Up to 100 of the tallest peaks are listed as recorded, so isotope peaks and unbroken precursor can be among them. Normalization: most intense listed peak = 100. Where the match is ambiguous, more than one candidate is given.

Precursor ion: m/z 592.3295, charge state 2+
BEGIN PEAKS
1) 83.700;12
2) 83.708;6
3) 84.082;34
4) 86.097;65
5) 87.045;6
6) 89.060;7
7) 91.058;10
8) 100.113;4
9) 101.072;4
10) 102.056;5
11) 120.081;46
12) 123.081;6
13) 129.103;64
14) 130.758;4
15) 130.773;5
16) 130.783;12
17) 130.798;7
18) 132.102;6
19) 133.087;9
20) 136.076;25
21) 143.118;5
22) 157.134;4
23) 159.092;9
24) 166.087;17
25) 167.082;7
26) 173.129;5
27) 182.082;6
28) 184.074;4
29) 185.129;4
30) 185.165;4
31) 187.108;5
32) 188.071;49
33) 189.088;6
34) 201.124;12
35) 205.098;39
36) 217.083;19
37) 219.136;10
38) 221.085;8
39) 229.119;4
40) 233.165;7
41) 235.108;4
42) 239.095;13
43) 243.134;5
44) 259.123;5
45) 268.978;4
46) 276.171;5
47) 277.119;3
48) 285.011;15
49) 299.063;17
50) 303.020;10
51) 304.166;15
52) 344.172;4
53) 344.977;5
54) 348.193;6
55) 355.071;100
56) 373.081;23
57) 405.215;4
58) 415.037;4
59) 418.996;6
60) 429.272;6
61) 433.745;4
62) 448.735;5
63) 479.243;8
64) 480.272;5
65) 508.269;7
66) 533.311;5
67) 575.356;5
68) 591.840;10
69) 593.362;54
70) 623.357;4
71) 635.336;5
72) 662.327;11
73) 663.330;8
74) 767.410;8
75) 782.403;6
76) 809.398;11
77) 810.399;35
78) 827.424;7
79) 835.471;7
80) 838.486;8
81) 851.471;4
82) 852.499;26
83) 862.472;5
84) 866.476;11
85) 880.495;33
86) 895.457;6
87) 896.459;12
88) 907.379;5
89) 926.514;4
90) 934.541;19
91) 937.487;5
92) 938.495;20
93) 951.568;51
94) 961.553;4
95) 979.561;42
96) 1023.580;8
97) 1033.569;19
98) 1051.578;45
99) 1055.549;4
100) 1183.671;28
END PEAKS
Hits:
#1 KEFKYALVW: 99%
Modified residues: none; Chemical formula: C60H86N12O13; Matched intensity: 31%; Bonds covered: 7 of 8; Order not fixed by the main ion series: Y5-A6
What each peak is:
205.10 → y1
304.17 → y2
926.51 → y7
1055.55 → y8
405.22 → b3
533.31 → b4
767.41 → b6
880.50 → b7
979.56 → b8
961.55 → b8-H2O
852.50 → a7
951.57 → a8
348.19 → int. YAL
84.08 → imm. K-NH3
86.10 → imm. L/I
102.06 → imm. E
120.08 → imm. F
136.08 → imm. Y
159.09 → imm. W

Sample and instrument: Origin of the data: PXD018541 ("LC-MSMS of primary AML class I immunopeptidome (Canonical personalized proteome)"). organism=Homo sapiens. The study sought tumor-specific antigens for an anti-leukemia vaccine by deep profiling of MHC class I-presented peptides from primary acute myeloid leukemia samples of 19 patients. Immunopeptidomes were searched against personalized canonical proteomes derived from each patient's RNA sequencing. One patient sample was expanded as a xenograft tumor in immunodeficient mice. Undigested sample; no protease applied. For these measurements the instrument was Q Exactive HF.